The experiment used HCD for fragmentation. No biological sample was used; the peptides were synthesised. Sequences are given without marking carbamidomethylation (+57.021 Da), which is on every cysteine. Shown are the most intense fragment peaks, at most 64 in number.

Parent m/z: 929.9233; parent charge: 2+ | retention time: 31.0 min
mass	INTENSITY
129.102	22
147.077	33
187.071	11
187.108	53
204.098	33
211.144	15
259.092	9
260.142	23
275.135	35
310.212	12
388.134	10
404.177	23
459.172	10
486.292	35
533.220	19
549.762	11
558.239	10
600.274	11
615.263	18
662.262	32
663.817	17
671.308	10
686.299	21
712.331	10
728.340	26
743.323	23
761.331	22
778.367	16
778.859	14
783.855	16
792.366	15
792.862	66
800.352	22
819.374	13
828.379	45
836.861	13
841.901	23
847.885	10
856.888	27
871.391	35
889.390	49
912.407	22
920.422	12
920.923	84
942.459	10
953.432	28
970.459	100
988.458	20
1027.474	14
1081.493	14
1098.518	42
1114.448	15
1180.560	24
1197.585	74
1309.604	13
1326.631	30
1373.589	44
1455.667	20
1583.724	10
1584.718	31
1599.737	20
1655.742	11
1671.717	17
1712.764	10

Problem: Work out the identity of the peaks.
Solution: 147.077 -> y1 | 187.071 -> y2-NH3 | 204.098 -> y2 | 259.092 -> EE internal | 275.135 -> y3 | 388.134 -> EEE internal | 404.177 -> y4 | 459.172 -> EEEA internal | 533.220 -> y5 | 549.762 -> b11²⁺ | 600.274 -> b5 | 662.262 -> y6 | 663.817 -> b13²⁺ | 671.308 -> b6 | 728.340 -> b14²⁺ | 743.323 -> y7-H2O | 761.331 -> y7 | 783.855 -> b15-H2O²⁺ | 792.862 -> b15²⁺ | 800.352 -> b7 | 819.374 -> b16-H2O²⁺ | 828.379 -> b16²⁺ | 847.885 -> b17-H2O²⁺ | 856.888 -> b17²⁺ | 871.391 -> b8 | 889.390 -> y9 | 920.923 -> precursor-H2O²⁺ | 942.459 -> a9 | 953.432 -> b9-NH3 | 970.459 -> b9 | 988.458 -> y10 | 1027.474 -> b10 | 1081.493 -> b11-NH3 | 1098.518 -> b11 | 1180.560 -> b12-NH3 | 1197.585 -> b12 | 1309.604 -> b13-NH3 | 1326.631 -> b13 | 1455.667 -> b14 | 1584.718 -> b15 | 1655.742 -> b16 | 1712.764 -> b17

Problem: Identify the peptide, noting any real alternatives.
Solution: QREGEAEAVGAVEEEAGQ
Estimated confidence: confident, 99%

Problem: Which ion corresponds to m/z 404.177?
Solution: The peak at m/z 404.177 is the ion y4, which here means the last 4 residues (EAGQ), charge 1+.

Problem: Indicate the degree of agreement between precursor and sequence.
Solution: The computed m/z is 929.9243; the error is therefore -1.1 ppm.

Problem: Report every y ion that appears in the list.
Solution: y1, y2, y3, y4, y5, y6, y7, y9 and y10.

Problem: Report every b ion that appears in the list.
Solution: b5, b6, b7, b8, b9, b10, b11, b12, b13, b14, b15, b16 and b17.